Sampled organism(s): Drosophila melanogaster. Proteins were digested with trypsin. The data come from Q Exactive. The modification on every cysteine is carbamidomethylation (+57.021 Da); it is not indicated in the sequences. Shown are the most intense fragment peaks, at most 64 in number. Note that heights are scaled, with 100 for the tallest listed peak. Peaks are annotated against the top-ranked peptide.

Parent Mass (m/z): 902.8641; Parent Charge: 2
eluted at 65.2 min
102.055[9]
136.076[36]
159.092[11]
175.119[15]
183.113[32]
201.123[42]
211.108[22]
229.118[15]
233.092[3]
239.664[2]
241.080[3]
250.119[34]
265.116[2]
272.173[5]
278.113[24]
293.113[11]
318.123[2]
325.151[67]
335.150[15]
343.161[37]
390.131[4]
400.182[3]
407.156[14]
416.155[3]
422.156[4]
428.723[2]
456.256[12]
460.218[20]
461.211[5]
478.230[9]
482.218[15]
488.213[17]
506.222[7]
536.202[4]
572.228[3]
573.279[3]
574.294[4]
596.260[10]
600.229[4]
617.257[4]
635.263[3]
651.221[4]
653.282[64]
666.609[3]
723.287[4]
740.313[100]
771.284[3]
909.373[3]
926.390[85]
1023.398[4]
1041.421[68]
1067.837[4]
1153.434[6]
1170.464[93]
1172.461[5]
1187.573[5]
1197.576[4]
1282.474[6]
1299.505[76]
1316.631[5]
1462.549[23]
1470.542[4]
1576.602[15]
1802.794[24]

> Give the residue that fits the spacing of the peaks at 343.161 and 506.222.
Gap of 163.061 observed, consistent with residue mass 163.063 for tyrosine (Y).

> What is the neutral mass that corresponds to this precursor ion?
Neutral mass = 2 × (m/z − 1.00728) = 1803.714 Da.

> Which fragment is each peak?
175.119 → y1 +R
335.150 → y2 +C
482.218 → y3 +F
596.260 → y4 +N
653.282 → y5 +G
740.313 → y6 +S
926.390 → y7 +W
1041.421 → y8 +D
1170.464 → y9 +E
1299.505 → y10 +E
1576.602 → y12 +NY
229.118 → b2 +EV
343.161 → b3 +N
506.222 → b4 +Y
635.263 → b5 +E
318.123 → y2-NH3
723.287 → y6-NH3
909.373 → y7-NH3
1153.434 → y9-NH3
1282.474 → y10-NH3
211.108 → b2-H2O
325.151 → b3-H2O
488.213 → b4-H2O
617.257 → b5-H2O
102.055 → a1
201.123 → a2
478.230 → a4
250.119 → int. NY-CO
265.116 → int. YE-CO
278.113 → int. NY
293.113 → int. YE
407.156 → int. NYE
422.156 → int. YEE
536.202 → int. NYEE
136.076 → immonium Y
159.092 → immonium W

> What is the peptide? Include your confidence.
EVNYEEDWSGNFCR
ID confidence: 99%

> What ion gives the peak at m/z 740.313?
m/z 740.313 = y6; the last 6 residues (SGNFCR), charge 1+.

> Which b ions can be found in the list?
b2, b3, b4 and b5.

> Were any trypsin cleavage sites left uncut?
No, none.

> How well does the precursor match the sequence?
Using the theoretical m/z of 902.8652, one obtains an error of -1.2 ppm.